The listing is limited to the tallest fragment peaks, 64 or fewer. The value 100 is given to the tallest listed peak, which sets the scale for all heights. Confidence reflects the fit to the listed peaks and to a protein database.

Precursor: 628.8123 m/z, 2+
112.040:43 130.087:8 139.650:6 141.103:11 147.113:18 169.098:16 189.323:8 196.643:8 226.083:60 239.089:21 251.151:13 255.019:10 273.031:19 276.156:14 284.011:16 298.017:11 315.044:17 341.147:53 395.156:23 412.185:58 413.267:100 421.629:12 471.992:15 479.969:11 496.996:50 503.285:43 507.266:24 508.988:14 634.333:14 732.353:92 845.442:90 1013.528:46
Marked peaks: {"y1-NH3": 130.087, "int PA-CO": 141.103, "y1": 147.113, "int PA": 169.098, "b2-H2O": 226.083, "y2": 276.156, "b3": 341.147, "b4-NH3": 395.156, "b4": 412.185, "y4": 503.285, "y9^2": 507.266, "y6": 732.353, "y7": 845.442, "y9": 1013.528}
Suggested sequence: [+42.0106]-SNPALNDNLEK
Conf.: 99%
Competing matches: none found
PTMs: acetylation on the N-terminus; Formula: C52H85N15O21; Monoisotopic mass: 1255.6044 Da; Precursor error: +4.5 ppm; Protein: Chloride intracellular channel protein 1 (CLIC1, O00299); Location: 121-131; Species: Homo sapiens; Measured neutral mass: 1255.610 Da; Stretches of unproven order: S1-N2, N6-D7, N8-L9

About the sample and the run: organism=Homo sapiens. Fragmentation used: HCD.